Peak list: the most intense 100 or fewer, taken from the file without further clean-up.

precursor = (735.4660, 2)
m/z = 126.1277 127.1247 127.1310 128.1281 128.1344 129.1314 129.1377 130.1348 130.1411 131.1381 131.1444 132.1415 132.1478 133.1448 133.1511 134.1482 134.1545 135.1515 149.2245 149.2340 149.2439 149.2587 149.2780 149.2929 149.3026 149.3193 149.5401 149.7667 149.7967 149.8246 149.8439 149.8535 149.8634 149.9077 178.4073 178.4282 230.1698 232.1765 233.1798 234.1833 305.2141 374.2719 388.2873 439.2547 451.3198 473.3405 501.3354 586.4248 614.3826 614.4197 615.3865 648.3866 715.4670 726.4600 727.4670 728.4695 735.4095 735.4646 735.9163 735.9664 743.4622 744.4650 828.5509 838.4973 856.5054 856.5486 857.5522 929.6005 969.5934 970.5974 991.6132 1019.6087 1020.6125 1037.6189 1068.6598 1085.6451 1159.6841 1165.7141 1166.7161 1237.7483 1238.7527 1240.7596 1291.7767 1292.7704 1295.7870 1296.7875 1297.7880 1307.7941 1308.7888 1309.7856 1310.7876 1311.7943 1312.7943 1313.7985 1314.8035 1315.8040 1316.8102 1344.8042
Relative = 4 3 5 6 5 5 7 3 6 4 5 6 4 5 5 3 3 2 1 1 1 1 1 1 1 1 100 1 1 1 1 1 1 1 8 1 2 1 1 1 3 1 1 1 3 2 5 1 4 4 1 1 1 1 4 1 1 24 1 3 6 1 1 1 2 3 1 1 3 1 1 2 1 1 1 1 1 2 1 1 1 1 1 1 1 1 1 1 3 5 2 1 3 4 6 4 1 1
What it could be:
* (+304.21)-PVIELYK(+304.21), probability 0.99
PTMs: a TMTpro tag on the N-terminus and a TMTpro tag on K7 | Theoretical neutral mass: 1468.9150 Da | Intensity explained: 50% | Bond coverage: 6 of 6 | Protein: Adenylate kinase 4, mitochondrial (AK4, P27144) | Organism: Homo sapiens | Neutral mass: 1468.917 Da | Residues whose order the peaks leave open: none
Assignments: 126.1277 = reporter, 127.1247 = reporter, 127.1310 = reporter, 128.1281 = reporter, 128.1344 = reporter, 129.1314 = reporter, 129.1377 = reporter, 130.1348 = reporter, 130.1411 = reporter, 131.1381 = reporter, 131.1444 = reporter, 132.1415 = reporter, 132.1478 = reporter, 133.1448 = reporter, 133.1511 = reporter, 134.1482 = reporter, 134.1545 = reporter, 135.1515 = reporter, 305.2141 = whole tag, 374.2719 = a(1), 451.3198 = y(1), 473.3405 = a(2), 501.3354 = b(2), 586.4248 = a(3), 614.3826 = y(2), 614.4197 = b(3), 615.3865 = y(2) 13C, 715.4670 = a(4), 726.4600 = p-H2O 2+, 727.4670 = y(3), 728.4695 = y(3) 13C, 735.4646 = p 2+, 735.9664 = p 2+ 13C, 743.4622 = b(4), 744.4650 = b(4) 13C, 828.5509 = a(5), 838.4973 = y(4)-H2O, 856.5054 = y(4), 856.5486 = b(5), 857.5522 = b(5) 13C, 969.5934 = y(5), 970.5974 = y(5) 13C, 991.6132 = a(6), 1019.6087 = b(6), 1020.6125 = b(6) 13C, 1068.6598 = y(6)

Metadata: The sample comes from Homo sapiens. The enzyme used for digestion was trypsin. MS instrument: Orbitrap Fusion Lumos | fragmentation: HCD.